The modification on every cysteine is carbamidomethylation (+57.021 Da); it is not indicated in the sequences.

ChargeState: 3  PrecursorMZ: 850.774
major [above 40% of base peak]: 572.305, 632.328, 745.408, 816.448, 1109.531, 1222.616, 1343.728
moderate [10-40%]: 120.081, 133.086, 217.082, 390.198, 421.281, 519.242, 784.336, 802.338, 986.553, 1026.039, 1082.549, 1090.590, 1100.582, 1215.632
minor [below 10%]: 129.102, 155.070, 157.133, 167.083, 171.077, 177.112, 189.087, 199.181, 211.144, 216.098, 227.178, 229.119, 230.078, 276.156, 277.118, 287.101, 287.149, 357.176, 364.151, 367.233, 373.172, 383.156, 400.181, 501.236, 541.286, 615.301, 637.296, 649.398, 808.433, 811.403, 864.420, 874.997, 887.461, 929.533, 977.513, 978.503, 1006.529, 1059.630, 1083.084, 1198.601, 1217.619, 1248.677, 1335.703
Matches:
1. TN(deam)FEATHPPILIDNGLAILENEK	98%
Chemical formula: C114H180N28O38 | Calculated mass: 2549.3013 Da | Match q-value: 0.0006 | Precursor neutral mass: 2549.300 Da | Residues the ladder does not order: T1-N2, E4-H7, P8-I10, D13-N14, E22-K23
Annotation:
F immonium	120.081
y1-H2O	129.102
a2	189.087
internal IL-CO	199.181
internal PI	211.144
b2	217.082
internal IL	227.178
internal ID	229.119
internal DN	230.078
y2	276.156
internal FE	277.118
internal DNG	287.101
internal LEN	357.176
b3	364.151
y3-NH3	373.172
y3	390.198
internal IDNG	400.181
internal PPIL	421.281
y4-H2O	501.236
y4	519.242
y5-NH3	615.301
y5	632.328
internal PPILID	649.398
y6	745.408
b7-H2O	784.336
b7	802.338
b15 2+	811.403
y7	816.448
y16 2+	874.997
y8	929.533
y9	986.553
b10	1109.531
y11-NH3	1198.601
y11	1215.632
b11	1222.616
b12	1335.703

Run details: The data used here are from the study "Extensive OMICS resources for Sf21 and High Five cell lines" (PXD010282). Species in the dataset: Spodoptera frugiperda and Trichoplusia ni. Conditions of this sample: strain: High Five; material: cells; extract: tryptic peptides, high pH reversed-phase prefractionated; method: MaxQuant Andromeda peak list, HCD FTMS. For digestion, trypsin was used. Peaks come from MaxQuant's processed lists, in which most multiply charged fragments are given as 1+.